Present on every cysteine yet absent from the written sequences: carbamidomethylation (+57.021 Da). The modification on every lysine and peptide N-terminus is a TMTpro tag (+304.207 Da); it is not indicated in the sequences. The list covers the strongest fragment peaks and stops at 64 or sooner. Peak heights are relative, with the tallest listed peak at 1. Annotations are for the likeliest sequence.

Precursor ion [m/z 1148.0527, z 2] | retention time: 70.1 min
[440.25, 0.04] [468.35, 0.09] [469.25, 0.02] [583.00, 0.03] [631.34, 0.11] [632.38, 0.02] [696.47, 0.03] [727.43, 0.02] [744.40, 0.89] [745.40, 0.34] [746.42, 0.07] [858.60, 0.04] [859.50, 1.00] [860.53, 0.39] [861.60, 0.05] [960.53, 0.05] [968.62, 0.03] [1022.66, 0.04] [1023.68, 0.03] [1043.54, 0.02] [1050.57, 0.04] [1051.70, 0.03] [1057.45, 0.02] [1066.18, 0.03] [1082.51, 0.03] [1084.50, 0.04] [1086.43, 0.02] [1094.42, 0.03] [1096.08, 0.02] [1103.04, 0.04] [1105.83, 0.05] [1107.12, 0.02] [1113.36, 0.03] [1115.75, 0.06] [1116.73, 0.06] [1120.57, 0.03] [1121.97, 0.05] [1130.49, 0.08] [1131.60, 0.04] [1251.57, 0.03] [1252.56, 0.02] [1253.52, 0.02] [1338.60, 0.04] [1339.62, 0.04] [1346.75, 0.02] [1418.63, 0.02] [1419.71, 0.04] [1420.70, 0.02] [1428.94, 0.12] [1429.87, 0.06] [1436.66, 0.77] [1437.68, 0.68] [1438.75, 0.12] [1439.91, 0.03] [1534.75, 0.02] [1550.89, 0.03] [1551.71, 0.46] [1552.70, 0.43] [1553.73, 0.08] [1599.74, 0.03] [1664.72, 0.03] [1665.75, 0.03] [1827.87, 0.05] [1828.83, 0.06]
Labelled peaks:
mz,ion
1436.66,y(12)+
1551.71,y(13)+ +D
1664.72,y(14)+ +I
1827.87,y(15)+ +Y
468.35,b(1)+ +Y
631.34,b(2)+ +Y
1043.54,b(6)+
440.25,a(1)+
744.40,y(6)+ or b(3)+
859.50,b(4)+ or y(7)+
632.38,b(2)+ 13C
1437.68,y(12)+ 13C
1552.70,y(13)+ 13C
1665.75,y(14)+ 13C
1828.83,y(15)+ 13C
Best candidate: YYIDPSTYEDPCQAIR, 99%
Precursor error: +2.6 ppm
Explained intensity: 64%
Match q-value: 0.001
Source protein: Ephrin type-B receptor 6 (EPHB6, O15197)
Protein's organism: Homo sapiens
Observed mass: 2294.091 Da

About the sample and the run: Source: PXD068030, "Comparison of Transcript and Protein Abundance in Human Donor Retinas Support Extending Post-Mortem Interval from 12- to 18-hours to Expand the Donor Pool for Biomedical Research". The sample was obtained from Homo sapiens. Sample details: material: retina (macular punch inferior to fovea); mixed in multiplex: post-mortem interval 12 h and 18 h, 7 donors; fraction: high pH fraction 21% acetonitrile. Peptides were produced with trypsin as the protease. Fragment spectra were generated by CID and measured on Orbitrap Eclipse. The fragment scans are low resolution (about ±0.5 m/z).